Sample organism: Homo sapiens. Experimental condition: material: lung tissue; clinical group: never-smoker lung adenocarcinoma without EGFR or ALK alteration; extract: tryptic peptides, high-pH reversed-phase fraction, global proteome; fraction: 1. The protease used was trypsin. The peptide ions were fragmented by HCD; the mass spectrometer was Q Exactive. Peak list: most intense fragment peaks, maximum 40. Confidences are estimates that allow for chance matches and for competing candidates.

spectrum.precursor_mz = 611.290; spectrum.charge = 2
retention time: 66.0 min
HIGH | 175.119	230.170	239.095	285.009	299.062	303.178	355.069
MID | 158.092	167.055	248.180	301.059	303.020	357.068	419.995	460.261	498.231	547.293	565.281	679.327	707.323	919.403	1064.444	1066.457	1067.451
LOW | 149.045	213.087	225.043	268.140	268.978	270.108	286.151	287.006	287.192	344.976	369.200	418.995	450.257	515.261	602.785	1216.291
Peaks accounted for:
175.119	y1
303.178	y3
515.261	y5
460.261	b2
547.293	b3
707.323	b4
919.403	b6
158.092	y1-NH3
286.151	y3-NH3
498.231	y5-NH3
679.327	a4
270.108	PDG internal
230.170	tag ion
Interpretation: (+229.16)-TESC(+57.02)PDGAR, probability 95%
Mods: a TMT 6/10/11-plex tag on the N-terminus and carbamidomethylation on C4; Calculated mass: 1220.5658 Da; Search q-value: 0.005; Protein: Papilin (PAPLN, O95428); Species: Homo sapiens; Measured neutral mass: 1220.565 Da